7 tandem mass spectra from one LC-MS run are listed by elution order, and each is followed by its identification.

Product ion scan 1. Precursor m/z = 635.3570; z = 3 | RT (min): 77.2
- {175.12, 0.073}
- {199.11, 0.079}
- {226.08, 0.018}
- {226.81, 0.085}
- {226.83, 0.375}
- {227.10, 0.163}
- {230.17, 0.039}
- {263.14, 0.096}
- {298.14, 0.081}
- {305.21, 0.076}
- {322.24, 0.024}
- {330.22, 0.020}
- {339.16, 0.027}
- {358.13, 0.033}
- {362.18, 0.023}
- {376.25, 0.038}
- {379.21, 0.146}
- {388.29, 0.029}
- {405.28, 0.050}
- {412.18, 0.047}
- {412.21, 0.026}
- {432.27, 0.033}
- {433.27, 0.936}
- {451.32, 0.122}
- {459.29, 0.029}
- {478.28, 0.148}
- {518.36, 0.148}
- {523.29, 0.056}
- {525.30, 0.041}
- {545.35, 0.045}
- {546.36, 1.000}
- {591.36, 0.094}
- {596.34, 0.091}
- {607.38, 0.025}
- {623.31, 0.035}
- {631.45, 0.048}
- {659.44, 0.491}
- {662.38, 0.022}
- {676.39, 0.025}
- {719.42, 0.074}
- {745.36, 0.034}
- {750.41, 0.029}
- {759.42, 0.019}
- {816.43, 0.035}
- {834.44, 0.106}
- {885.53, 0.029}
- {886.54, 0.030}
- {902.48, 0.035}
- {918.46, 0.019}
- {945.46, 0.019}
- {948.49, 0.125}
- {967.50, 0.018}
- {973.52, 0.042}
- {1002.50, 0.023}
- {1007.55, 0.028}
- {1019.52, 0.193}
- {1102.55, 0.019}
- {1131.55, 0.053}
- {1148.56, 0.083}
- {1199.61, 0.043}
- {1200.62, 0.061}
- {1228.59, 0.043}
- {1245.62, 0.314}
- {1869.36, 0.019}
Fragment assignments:
| m/z | ion |
|---|---|
| 175.12 | y1 +R |
| 379.21 | y3 +GF |
| 478.28 | y4 +V |
| 591.36 | y5 +I |
| 719.42 | y6 +Q |
| 834.44 | y7 +S[Formyl] |
| 948.49 | y8 +N |
| 1019.52 | y9 +A |
| 1148.56 | y10 +E |
| 1245.62 | y11 +P |
| 623.31 | y11^2+ |
| 433.27 | b1 +[TMTpro]-Q |
| 546.36 | b2 +I |
| 659.44 | b3 +L |
| 885.53 | b5 +PE |
| 362.18 | y3-NH3 |
| 816.43 | y7-H2O |
| 1002.50 | y9-NH3 |
| 1228.59 | y11-NH3 |
| 405.28 | a1 |
| 518.36 | a2 |
| 631.45 | a3 |
| 199.11 | PE-CO internal |
| 227.10 | PE internal |
| 298.14 | PEA internal |
| 358.13 | NS[Formyl]Q internal |
| 412.18 | PEAN internal |
| 305.21 | cleaved tag |
| 886.54 | b5 iso1 |
Ranked matches:
* [TMTpro]-QILPEANS[Formyl]QIVGFR	high
Molecular formula: C79[13C]7H139N21[15N]2O25
Theoretical neutral mass: 1903.0488 Da
Share of listed intensity explained: 73%
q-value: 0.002
Neutral mass: 1903.049 Da

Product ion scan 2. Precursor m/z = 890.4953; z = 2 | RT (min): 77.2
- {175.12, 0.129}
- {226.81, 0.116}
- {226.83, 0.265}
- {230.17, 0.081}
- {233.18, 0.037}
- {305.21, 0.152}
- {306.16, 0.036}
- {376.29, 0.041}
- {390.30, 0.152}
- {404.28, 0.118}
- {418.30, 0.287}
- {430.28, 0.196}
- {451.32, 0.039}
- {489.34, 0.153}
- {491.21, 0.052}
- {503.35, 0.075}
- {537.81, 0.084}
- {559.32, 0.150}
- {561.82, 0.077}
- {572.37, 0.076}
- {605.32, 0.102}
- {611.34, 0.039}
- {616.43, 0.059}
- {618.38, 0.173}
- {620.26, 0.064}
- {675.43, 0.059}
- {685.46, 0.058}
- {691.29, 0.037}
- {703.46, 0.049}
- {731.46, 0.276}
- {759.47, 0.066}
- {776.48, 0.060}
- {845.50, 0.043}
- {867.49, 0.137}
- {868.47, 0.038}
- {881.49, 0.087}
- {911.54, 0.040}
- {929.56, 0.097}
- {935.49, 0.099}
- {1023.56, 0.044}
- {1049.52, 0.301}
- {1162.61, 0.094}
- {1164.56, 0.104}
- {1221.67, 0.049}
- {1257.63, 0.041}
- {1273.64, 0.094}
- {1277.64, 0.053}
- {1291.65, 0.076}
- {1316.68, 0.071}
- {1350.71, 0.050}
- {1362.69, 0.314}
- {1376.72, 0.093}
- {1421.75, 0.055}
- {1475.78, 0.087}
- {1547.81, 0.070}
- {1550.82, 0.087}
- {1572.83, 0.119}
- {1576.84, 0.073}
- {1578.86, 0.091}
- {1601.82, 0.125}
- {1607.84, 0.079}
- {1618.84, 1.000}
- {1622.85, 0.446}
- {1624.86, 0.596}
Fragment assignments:
| m/z | ion |
|---|---|
| 175.12 | y1 +R |
| 430.28 | y4 +AIA |
| 559.32 | y5 +E |
| 1049.52 | y9 |
| 1162.61 | y10 +L |
| 1291.65 | y11 +T[Formyl] |
| 1362.69 | y12 +A |
| 418.30 | b1 +[TMTpro]-L |
| 489.34 | b2 +A |
| 618.38 | b3 +T[Formyl] |
| 731.46 | b4 +L |
| 929.56 | b6 +PT |
| 1221.67 | b8 +YE |
| 1350.71 | b9 +E |
| 1421.75 | b10 +A |
| 1273.64 | y11-H2O |
| 911.54 | b6-H2O |
| 390.30 | a1 |
| 703.46 | a4 |
| 881.49 | prec-H2O^2+ |
| 491.21 | PTYE internal |
| 620.26 | PTYEE internal |
| 691.29 | PTYEEA internal |
| 305.21 | cleaved tag |
Ranked matches:
* [TMTpro]-LAT[Formyl]LPTYEEAIAR	high
Molecular formula: C74[13C]7H131N17[15N]2O25
Theoretical neutral mass: 1778.9739 Da
Share of listed intensity explained: 39%
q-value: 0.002
Neutral mass: 1778.976 Da

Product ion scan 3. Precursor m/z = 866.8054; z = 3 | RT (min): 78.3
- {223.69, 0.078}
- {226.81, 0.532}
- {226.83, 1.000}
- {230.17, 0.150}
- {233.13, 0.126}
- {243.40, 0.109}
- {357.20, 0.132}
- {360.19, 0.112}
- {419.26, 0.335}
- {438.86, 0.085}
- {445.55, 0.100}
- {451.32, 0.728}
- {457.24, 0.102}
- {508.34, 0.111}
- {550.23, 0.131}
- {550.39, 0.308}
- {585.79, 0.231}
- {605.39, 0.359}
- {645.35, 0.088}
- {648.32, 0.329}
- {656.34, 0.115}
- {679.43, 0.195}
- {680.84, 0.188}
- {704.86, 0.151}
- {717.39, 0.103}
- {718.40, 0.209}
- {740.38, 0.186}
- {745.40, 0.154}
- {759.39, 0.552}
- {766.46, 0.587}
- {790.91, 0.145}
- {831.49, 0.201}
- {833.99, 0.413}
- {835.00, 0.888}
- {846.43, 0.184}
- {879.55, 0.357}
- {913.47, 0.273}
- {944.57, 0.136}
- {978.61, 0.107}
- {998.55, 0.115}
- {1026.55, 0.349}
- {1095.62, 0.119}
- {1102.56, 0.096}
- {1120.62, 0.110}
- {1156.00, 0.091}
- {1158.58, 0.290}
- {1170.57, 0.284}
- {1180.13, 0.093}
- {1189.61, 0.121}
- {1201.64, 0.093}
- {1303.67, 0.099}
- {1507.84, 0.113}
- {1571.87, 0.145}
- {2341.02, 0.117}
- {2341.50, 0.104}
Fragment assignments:
| m/z | ion |
|---|---|
| 451.32 | y1 +K[TMTpro] |
| 550.39 | y2 +V |
| 679.43 | y3 +E |
| 766.46 | y4 +S |
| 879.55 | y5 +I |
| 978.61 | y6 +V |
| 419.26 | b1 +[TMTpro]-N |
| 645.35 | b3 +PT[Formyl] |
| 759.39 | b4 +N |
| 913.47 | b6 +PG |
| 1026.55 | b7 +L |
| 1189.61 | b8 +Y |
| 1303.67 | b9 +N |
| 360.19 | PYV internal |
Ranked matches:
* [TMTpro]-NPT[Formyl]NPGLYNGPYVISEVK[TMTpro]	high
Molecular formula: C106[13C]14H186N24[15N]4O35
Theoretical neutral mass: 2597.3986 Da
Share of listed intensity explained: 33%
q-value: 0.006
Taxon: Bdellovibrio bacteriovorus
Neutral mass: 2597.394 Da

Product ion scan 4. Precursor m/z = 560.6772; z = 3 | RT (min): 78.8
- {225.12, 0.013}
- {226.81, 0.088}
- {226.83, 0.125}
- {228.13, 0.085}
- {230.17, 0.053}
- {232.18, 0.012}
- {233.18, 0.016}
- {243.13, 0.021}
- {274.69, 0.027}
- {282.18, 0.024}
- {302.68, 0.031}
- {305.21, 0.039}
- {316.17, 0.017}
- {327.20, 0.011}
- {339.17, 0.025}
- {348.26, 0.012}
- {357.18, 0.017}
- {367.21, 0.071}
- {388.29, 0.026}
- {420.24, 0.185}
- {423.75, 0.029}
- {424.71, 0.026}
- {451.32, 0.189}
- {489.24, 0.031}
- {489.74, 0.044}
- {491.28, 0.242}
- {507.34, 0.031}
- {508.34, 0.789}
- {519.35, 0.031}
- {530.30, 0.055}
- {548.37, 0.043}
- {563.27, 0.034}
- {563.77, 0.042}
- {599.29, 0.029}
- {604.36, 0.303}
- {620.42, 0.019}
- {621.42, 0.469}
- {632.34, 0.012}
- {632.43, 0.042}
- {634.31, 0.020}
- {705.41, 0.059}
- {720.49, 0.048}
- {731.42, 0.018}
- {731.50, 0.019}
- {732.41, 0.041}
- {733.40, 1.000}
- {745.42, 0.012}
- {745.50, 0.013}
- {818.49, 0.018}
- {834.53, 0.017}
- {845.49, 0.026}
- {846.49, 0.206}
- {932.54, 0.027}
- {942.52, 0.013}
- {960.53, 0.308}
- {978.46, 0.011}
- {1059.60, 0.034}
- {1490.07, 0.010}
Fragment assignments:
| m/z | ion |
|---|---|
| 451.32 | y1 +K[TMTpro] |
| 508.34 | y2 +G |
| 621.42 | y3 +L |
| 720.49 | y4 +V |
| 834.53 | y5 +N |
| 420.24 | b1 +[TMTpro]-N[Deamidated] |
| 491.28 | b2 +A |
| 604.36 | b3 +L |
| 733.40 | b4 +E |
| 846.49 | b5 +I |
| 960.53 | b6 +N |
| 1059.60 | b7 +V |
| 942.52 | b6-H2O |
| 705.41 | a4 |
| 818.49 | a5 |
| 932.54 | a6 |
| 225.12 | LE-H2O internal |
| 228.13 | IN internal |
| 243.13 | LE internal |
| 327.20 | INV internal |
| 339.17 | EIN-H2O internal |
| 357.18 | EIN internal |
| 305.21 | cleaved tag |
Ranked matches:
* [TMTpro]-N[Deamidated]ALEINVLGK[TMTpro]	very high
Molecular formula: C63[13C]14H132N14[15N]4O22
Theoretical neutral mass: 1679.0115 Da
Share of listed intensity explained: 78%
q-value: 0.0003
Taxon: Bdellovibrio bacteriovorus
Neutral mass: 1679.010 Da

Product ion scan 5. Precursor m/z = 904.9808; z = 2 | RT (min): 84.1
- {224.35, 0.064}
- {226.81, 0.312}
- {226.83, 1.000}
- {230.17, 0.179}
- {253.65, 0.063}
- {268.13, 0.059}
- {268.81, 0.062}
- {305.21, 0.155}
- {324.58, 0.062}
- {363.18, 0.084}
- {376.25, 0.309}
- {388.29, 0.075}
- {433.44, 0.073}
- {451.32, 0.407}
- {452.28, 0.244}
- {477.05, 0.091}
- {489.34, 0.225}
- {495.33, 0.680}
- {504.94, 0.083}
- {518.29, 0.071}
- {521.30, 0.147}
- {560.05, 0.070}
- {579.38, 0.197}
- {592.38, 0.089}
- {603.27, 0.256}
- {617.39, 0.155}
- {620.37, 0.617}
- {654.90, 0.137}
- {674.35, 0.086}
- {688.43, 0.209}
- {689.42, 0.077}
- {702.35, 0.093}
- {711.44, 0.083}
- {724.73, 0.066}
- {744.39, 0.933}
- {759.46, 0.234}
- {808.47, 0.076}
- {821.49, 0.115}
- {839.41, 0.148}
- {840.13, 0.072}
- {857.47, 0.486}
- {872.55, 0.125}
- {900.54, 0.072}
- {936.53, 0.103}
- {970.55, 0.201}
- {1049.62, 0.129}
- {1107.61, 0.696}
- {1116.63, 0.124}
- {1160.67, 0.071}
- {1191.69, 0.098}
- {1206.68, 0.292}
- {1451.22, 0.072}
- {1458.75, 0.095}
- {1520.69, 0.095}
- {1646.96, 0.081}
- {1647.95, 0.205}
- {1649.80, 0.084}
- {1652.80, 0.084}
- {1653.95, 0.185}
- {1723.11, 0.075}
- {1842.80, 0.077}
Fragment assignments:
| m/z | ion |
|---|---|
| 518.29 | y4 |
| 744.39 | y6 +PE |
| 857.47 | y7 +I |
| 970.55 | y8 +L |
| 1107.61 | y9 +H |
| 1206.68 | y10 +V |
| 452.28 | b1 +[TMTpro]-F |
| 603.27 | b2 +C[Trioxidation] |
| 702.35 | b3 +V |
| 839.41 | b4 +H |
| 674.35 | a3 |
| 305.21 | cleaved tag |
Ranked matches:
* [TMTpro]-FC[Trioxidation]VHLIPETLER	high
Molecular formula: C74[13C]7H130N18[15N]2O24S
Theoretical neutral mass: 1807.9463 Da
Share of listed intensity explained: 32%
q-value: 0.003
Neutral mass: 1807.947 Da

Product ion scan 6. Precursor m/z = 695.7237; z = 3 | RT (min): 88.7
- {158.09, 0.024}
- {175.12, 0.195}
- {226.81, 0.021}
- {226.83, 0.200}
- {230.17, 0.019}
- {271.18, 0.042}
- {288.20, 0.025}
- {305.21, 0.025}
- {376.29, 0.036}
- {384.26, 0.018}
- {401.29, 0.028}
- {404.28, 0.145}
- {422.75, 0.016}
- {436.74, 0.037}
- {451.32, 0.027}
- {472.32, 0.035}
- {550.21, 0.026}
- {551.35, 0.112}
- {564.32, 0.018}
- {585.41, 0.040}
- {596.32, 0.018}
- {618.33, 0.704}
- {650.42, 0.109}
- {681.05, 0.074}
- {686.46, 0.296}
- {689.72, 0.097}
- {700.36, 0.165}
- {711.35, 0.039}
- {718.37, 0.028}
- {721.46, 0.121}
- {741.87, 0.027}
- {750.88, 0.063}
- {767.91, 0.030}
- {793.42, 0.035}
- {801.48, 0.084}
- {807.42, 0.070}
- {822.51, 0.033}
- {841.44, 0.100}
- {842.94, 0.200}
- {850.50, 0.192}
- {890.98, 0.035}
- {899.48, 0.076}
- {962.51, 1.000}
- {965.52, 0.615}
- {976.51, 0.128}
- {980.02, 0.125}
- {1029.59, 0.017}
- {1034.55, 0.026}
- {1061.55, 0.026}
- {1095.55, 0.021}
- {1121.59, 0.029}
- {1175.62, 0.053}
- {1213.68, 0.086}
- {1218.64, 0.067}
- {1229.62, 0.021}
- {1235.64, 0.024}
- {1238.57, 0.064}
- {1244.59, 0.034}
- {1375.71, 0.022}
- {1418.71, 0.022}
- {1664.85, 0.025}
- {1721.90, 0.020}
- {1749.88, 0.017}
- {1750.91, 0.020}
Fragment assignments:
| m/z | ion |
|---|---|
| 175.12 | y1 +R |
| 288.20 | y2 +L |
| 401.29 | y3 +I |
| 472.32 | y4 +A |
| 585.41 | y5 +I |
| 686.46 | y6 +T |
| 801.48 | y7 +D |
| 618.33 | y11^2+ |
| 718.37 | y13^2+ +AE |
| 767.91 | y14^2+ +V |
| 841.44 | y15^2+ +F |
| 404.28 | b1 +[TMTpro]-V |
| 551.35 | b2 +F |
| 650.42 | b3 +V |
| 721.46 | b4 +A |
| 850.50 | b5 +E |
| 158.09 | y1-NH3 |
| 271.18 | y2-NH3 |
| 384.26 | y3-NH3 |
| 1034.55 | y9-NH3 |
| 1121.59 | y10-NH3 |
| 1218.64 | y11-NH3 |
| 1418.71 | y13-NH3 |
| 1664.85 | y15-NH3 |
| 376.29 | a1 |
| 822.51 | a5 |
| 689.72 | prec-H2O^3+ |
| 550.21 | PSVE[Cation:Na]D internal |
| 305.21 | cleaved tag |
Ranked matches:
* [TMTpro]-VFVAEPSVEDTIAILR plus a sodium ion in place of a proton (+21.982 Da), site not determined	high
Neutral mass: 2084.149 Da

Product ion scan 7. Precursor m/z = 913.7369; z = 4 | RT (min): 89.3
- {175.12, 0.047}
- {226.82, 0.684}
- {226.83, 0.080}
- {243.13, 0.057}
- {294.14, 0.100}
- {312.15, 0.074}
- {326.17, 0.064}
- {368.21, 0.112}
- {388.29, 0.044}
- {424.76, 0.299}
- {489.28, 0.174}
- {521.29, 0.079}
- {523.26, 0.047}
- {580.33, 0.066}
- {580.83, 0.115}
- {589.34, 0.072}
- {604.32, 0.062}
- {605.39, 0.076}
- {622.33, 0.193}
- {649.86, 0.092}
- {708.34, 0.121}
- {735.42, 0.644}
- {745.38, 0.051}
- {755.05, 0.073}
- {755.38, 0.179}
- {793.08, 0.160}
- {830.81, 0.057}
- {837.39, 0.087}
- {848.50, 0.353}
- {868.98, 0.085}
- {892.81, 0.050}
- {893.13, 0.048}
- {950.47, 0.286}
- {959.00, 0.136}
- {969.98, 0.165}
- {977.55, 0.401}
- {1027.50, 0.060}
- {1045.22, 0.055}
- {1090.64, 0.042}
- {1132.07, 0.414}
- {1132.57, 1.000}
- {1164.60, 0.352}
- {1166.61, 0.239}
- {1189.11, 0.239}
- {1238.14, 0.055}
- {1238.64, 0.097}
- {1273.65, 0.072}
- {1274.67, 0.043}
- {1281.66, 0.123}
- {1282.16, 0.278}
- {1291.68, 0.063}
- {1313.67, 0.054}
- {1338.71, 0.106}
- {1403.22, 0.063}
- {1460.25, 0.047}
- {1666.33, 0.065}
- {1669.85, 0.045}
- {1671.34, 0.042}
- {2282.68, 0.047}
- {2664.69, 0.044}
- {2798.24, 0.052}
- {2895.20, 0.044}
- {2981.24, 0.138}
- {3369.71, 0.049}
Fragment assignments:
| m/z | ion |
|---|---|
| 175.12 | y1 +R |
| 523.26 | y4 +YQG |
| 708.34 | y6 +AN |
| 837.39 | y7 +E |
| 950.47 | y8 +I |
| 1132.07 | y17^2+ |
| 755.05 | y17^3+ |
| 1238.14 | y19^2+ +VL |
| 1281.66 | y20^2+ +S |
| 521.29 | b2 +[TMTpro]-TD |
| 622.33 | b3 +T |
| 735.42 | b4 +L |
| 848.50 | b5 +L |
| 977.55 | b6 +E |
| 1090.64 | b7 +I |
| 604.32 | b3-H2O |
| 326.17 | PDI internal |
| 755.38 | y17^3+ iso1 |
| 1132.57 | y17^2+ iso1 |
| 1238.64 | y19^2+ iso1 |
| 1282.16 | y20^2+ iso1 |
Ranked matches:
* [TMTpro]-TDTLLEISVLPLDSYAK[TMTpro]PDIEANYQGR with a sodium ion in place of a proton (+21.982 Da); the site is not settled	high
Neutral mass: 3650.918 Da

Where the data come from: For digestion, trypsin was used. The instrument used was Orbitrap Fusion Lumos.